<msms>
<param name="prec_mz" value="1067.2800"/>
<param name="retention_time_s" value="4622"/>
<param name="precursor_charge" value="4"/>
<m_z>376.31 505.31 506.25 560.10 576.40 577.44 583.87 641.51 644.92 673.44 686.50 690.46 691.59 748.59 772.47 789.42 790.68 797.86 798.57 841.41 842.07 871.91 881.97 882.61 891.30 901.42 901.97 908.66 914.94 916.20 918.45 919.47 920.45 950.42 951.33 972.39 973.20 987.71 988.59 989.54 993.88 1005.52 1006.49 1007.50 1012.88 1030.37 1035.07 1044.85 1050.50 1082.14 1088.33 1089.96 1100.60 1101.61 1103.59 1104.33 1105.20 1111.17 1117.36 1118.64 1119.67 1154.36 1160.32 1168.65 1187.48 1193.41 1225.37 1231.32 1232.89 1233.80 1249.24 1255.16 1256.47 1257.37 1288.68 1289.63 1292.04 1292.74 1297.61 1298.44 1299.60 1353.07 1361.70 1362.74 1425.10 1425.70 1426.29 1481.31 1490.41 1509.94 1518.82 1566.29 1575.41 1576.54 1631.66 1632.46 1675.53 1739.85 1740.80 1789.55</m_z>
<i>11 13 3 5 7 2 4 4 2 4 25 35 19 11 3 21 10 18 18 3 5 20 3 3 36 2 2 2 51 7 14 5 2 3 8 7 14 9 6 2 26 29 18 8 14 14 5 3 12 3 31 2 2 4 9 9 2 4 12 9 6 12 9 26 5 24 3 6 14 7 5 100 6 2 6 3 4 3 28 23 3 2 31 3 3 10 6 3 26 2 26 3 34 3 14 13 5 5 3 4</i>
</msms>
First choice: [TMT6plex]-YTEEGK[TMT6plex]DVDVSVYDFEEEQQEGLLSEVNAEK[TMT6plex]
Confidence in the match: confident
Modified residues: a TMT 6/10/11-plex tag on the N-terminus, a TMT 6/10/11-plex tag on K6 and a TMT 6/10/11-plex tag on K31 | Precursor error: -2.0 ppm | Intensity explained: 32% | Bonds covered: 19 of 30 | From protein: Transcriptional repressor CTCF (Ctcf, Q61164) | Protein positions: 214-244 | Precursor neutral mass: 4265.091 Da | Order not fixed by the main ion series: Y1-K6, V8-D9, Y13-F15, G22-L23
Peak labels: y1+ = 376.31; y2+ = 505.31; y2+ 13C = 506.25; y3+ = 576.40; y3+ 13C = 577.44; b6++ = 583.87; b7++ = 641.51; y10++ = 644.92; y4-NH3+ = 673.44; y4+ = 690.46; y4+ 13C = 691.59; b9++ = 748.59; y5-NH3+ = 772.47; y5+ = 789.42; b10++ = 797.86; b11++ = 841.41; b12++ = 891.30; y6+ = 918.45; y6+ 13C = 919.47; y7+ = 1005.52; y7+ 13C = 1006.49; y8-H2O+ = 1100.60; y8-NH3+ = 1101.61; b15++ = 1103.59; y8+ = 1118.64; y8+ 13C = 1119.67; b17++ = 1232.89; y10+ = 1288.68; y10+ 13C = 1289.63; b18++ = 1297.61; b20++ = 1425.10; b24++ = 1631.66

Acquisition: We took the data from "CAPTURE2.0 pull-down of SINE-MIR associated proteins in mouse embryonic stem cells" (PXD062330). Sample from Mus musculus. The digesting enzyme was trypsin. Precursors were fragmented using CID; instrument: Orbitrap Eclipse. MS2 resolution: low (0.5 m/z tolerance).